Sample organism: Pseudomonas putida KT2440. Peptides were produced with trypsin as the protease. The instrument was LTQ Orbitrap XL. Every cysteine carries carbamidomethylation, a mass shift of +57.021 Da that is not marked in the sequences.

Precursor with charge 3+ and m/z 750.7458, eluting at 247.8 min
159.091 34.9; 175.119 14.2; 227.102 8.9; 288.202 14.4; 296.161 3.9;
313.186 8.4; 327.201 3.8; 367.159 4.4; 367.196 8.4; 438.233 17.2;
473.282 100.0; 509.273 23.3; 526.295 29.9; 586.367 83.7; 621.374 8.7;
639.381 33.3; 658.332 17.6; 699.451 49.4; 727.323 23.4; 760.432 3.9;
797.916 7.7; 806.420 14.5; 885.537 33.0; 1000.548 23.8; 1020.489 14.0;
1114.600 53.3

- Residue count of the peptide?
  21 residues long.

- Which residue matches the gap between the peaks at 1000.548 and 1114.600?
  Subtraction gives 114.052, which matches the residue mass of asparagine (N) (114.043).

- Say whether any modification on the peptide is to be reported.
  The answer is no.

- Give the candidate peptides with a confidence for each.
  QALAAALPEGTLNDWLLGQIR
ID confidence: 0.99

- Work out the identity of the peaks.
  159.09 immonium W, 175.12 y1, 227.10 internal PE, 288.20 y2, 296.16 b3-NH3, 313.19 b3, 327.20 internal ALAA, 367.20 b4-NH3, 438.23 b5-NH3, 473.28 y4, 509.27 b6-NH3, 526.30 b6, 586.37 y5, 621.37 b7-H2O, 639.38 b7, 699.45 y6, 797.92 y14-NH3++, 806.42 y14++, 885.54 y7, 1000.55 y8, 1114.60 y9

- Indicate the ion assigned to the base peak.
  m/z 473.282 is assigned as y4, that is, the last 4 residues (GQIR), charge 1+.

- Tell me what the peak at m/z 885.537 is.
  The m/z 885.537 peak is y7, meaning the last 7 residues (WLLGQIR), charge 1+.

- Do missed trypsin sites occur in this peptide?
  Count: 0.

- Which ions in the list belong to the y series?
  y1, y2, y4, y5, y6, y7, y8, y9 and y14.